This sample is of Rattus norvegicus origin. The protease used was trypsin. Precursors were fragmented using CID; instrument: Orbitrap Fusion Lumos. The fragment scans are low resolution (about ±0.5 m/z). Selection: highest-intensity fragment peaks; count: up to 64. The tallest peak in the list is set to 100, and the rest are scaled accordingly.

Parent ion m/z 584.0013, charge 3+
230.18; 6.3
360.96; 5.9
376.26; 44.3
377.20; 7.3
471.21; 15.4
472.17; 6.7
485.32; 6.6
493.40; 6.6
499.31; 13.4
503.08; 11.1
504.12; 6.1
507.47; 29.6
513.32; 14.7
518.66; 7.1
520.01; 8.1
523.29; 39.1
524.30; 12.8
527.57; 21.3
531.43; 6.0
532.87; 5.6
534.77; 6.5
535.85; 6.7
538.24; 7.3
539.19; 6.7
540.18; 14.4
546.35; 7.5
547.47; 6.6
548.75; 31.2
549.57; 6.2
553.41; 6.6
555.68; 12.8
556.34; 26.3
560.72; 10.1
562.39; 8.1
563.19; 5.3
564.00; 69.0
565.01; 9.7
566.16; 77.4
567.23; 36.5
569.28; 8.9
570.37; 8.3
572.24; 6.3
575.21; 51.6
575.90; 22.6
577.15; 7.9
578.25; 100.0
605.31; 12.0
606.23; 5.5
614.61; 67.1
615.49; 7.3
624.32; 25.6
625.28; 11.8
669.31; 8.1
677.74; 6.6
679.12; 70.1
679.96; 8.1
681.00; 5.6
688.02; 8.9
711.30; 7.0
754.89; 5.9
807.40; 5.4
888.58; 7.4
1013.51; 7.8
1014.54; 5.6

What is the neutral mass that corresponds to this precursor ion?
1748.982 Da = 3 × (m/z − 1.00728).

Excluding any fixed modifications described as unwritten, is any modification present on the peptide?
Yes. To report: a TMT 6/10/11-plex tag on the N-terminus and a TMT 6/10/11-plex tag on K10.

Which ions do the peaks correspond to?
376.26 y1 +K[TMT6plex]; 523.29 y2 +F; 624.32 y3 +T; 499.31 y6^2+ +FLL; 1013.51 b6; 507.47 b6^2+; 564.00 b7^2+ +L; 614.61 b8^2+ +T; 688.02 b9^2+ +F; 605.31 b8-18^2+; 679.12 b9-18^2+; 578.25 parent-18^3+; 377.20 y1 iso1; 524.30 y2 iso1; 625.28 y3 iso1; 1014.54 b6 iso1

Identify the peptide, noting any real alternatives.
{"[TMT6plex]-NFFDFLLTFK[TMT6plex]": "very strong"}

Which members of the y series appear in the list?
y1, y2, y3 and y6.

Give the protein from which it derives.
VPS35 endosomal protein-sorting factor-like (Vps35l, Q5XI83), residues 357 to 366 (other genes whose proteins hold it: 1).

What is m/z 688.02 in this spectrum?
Identity of m/z 688.02: b9^2+ - the first 9 residues (NFFDFLLTF), charge 2+.

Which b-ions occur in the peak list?
b6, b7, b8 and b9.